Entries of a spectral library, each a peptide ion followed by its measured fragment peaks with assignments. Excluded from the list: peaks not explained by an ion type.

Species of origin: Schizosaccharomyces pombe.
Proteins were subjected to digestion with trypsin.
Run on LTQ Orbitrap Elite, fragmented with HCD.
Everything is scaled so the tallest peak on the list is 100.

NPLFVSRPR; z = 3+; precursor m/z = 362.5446
120.080 1 imm(F)
175.119 2 y1
183.149 5 int PL-CO
184.108 3 a2
195.076 2 b2-NH3
211.144 3 int PL
212.103 2 b2
258.156 14 y4(2+)
272.171 2 y2
307.690 17 y5(2+)
308.160 1 b3-NH3
324.530 49 y8(3+)
325.187 1 b3
356.541 2 parent-H2O(3+)
381.224 100 y6(2+)
437.766 42 y7(2+)
486.293 32 y8(2+)
498.278 2 y4-NH3
614.372 2 y5
744.413 1 y6-NH3
Chance of being right: 0.99